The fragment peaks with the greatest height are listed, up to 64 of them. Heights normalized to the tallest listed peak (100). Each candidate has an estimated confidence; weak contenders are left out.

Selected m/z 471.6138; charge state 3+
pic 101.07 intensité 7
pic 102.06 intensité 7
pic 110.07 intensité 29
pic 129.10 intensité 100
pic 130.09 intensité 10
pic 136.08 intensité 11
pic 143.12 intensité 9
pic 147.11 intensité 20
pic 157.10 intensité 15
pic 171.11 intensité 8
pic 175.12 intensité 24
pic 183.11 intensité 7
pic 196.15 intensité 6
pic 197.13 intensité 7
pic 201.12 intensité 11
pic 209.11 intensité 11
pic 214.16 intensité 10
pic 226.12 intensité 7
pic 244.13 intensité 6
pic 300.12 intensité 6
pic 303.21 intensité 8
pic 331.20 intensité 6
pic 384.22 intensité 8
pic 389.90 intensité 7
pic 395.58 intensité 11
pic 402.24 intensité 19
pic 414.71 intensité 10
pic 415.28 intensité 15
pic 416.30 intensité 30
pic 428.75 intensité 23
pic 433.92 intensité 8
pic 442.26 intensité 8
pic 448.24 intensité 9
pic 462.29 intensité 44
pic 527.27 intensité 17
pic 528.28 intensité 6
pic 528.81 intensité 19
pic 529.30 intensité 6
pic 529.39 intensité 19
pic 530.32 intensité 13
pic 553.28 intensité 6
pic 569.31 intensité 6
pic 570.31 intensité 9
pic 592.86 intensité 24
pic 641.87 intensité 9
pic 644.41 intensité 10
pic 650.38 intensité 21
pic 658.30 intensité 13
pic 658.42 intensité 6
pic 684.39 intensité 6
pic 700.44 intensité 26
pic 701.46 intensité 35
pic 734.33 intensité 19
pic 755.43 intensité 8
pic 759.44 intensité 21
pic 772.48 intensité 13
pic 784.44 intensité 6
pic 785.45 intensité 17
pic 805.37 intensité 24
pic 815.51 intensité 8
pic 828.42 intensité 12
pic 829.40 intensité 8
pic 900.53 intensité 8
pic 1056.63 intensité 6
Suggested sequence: LDKGVQNEIIKR
Match probability: 99%
PTMs: none
Theoretical neutral mass: 1411.8147 Da
Precursor error: +3.4 ppm
Matched intensity: 25%
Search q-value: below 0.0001
Species: Nitratidesulfovibrio vulgaris
Precursor neutral mass: 1411.820 Da
Stretches of unproven order: G4-V5, E8-I9
Assigned peaks: 175.12 = y(1), 303.21 = y(2), 416.30 = y(3), 658.42 = y(5), 772.48 = y(6), 900.53 = y(7), 1056.63 = y(9), 528.81 = y(9)^2, 592.86 = y(10)^2, 395.58 = y(10)^3, 650.38 = y(11)^2, 433.92 = y(11)^3, 755.43 = y(6)-17, 442.26 = y(7)-17^2, 641.87 = y(11)-17^2, 201.12 = a(2), 101.07 = imm Q, 102.06 = imm E

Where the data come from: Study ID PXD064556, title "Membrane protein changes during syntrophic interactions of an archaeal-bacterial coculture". The study covers Nitratidesulfovibrio vulgaris str. Hildenborough and Methanococcus maripaludis S2. Recorded for this sample: material: whole cells; medium: CCMA medium, anaerobic, 37 °C; time: stationary phase. Digestion: trypsin. Instrument and fragmentation method: Orbitrap Exploris 480, HCD.